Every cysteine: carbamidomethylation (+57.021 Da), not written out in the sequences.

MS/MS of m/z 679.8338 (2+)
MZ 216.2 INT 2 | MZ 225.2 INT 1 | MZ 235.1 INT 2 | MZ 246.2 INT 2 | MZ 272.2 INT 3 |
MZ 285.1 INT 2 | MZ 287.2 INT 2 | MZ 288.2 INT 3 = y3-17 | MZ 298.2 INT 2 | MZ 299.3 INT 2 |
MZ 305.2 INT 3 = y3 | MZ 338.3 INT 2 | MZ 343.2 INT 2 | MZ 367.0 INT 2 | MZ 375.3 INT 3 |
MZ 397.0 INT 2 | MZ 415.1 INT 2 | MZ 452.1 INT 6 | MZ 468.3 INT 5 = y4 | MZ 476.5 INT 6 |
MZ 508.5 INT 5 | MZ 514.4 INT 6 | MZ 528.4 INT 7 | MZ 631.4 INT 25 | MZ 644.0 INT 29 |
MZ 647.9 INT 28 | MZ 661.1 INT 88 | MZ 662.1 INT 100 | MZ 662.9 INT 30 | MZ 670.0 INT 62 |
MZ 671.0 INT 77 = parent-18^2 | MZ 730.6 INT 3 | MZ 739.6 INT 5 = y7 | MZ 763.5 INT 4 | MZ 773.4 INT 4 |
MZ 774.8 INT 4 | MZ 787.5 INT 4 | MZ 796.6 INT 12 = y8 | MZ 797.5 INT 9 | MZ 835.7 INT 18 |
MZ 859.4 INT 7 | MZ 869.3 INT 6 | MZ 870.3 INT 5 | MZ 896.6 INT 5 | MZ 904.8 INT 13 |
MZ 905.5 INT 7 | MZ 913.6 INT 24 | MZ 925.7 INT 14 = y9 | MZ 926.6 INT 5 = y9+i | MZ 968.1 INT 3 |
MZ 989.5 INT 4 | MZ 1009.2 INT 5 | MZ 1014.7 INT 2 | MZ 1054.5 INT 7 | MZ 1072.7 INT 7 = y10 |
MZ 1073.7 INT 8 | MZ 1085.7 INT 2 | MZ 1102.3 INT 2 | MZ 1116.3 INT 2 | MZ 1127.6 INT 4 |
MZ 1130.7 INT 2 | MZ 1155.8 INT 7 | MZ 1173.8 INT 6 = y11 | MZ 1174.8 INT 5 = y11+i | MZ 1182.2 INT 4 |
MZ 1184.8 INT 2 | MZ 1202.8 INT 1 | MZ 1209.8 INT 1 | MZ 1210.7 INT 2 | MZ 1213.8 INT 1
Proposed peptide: GQTFEGASLYTGK, probability 98%
Mods: none; Elemental formula: C60H91N15O21; Calculated monoisotopic mass: 1357.6514 Da; Error: +1.2 ppm; Matched intensity: 19%; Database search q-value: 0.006; Observed mass: 1357.653 Da

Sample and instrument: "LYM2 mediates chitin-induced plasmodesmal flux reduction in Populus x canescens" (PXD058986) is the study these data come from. The sample originates from Populus tremula x Populus alba. Sample details: strain: INRA 717-1B4; material: leaf; extract: chitin bead affinity pull-down, SDS-PAGE gel slice in-gel tryptic digest. Cleavage enzyme: trypsin. Instrument of acquisition: LTQ Orbitrap Velos. Fragment tolerance: 0.5 m/z.